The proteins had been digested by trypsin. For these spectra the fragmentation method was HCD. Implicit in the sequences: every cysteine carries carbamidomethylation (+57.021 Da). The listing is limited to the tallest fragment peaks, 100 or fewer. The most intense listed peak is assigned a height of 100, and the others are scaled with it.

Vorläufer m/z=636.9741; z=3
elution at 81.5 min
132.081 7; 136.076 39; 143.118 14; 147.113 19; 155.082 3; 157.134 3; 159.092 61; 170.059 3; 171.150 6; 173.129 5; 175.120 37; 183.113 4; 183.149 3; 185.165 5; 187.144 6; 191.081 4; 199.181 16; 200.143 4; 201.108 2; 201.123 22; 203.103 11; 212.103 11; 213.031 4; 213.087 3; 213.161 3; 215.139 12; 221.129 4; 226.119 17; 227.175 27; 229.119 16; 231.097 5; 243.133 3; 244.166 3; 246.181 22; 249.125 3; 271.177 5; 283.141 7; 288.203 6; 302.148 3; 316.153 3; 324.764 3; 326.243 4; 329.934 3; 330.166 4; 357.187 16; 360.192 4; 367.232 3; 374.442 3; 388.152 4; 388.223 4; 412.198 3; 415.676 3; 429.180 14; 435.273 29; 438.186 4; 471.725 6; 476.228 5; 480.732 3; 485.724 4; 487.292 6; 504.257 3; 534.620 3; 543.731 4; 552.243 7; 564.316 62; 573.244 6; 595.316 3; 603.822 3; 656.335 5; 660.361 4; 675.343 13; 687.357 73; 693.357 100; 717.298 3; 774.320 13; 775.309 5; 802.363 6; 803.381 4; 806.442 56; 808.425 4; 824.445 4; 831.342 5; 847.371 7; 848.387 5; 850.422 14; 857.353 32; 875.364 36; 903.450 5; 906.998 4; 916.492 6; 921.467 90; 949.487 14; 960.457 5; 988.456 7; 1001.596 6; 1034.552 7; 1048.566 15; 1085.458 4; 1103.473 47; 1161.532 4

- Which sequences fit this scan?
  WDRN(deam)GSGTLDLEEFLR
Assignment confidence: very strong, 99%
Lower-ranked matches: nothing close

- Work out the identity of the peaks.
  W immonium 159.092, y_1 175.120, TL-CO internal 187.144, LD-CO internal 201.123, TL internal 215.139, LD internal 229.119, LE internal 243.133, y_2-NH3 271.177, y_2 288.203, TLD internal 330.166, b_8-H2O²⁺ 429.180, y_3 435.273, b_8²⁺ 438.186, b_9-H2O²⁺ 485.724, b_10-NH3²⁺ 543.731, b_10²⁺ 552.243, y_4 564.316, b_4 573.244, y_5-H2O 675.343, y_5 693.357, b_6 717.298, b_7 774.320, b_14-H2O²⁺ 802.363, y_6 806.442, a_8 847.371, b_8-H2O 857.353, b_8 875.364, y_7-H2O 903.450, y_7 921.467, a_9 960.457, b_9 988.456, y_8 1034.552, b_10-H2O 1085.458, b_10 1103.473

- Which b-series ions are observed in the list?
  b4, b6, b7, b8, b9 and b10.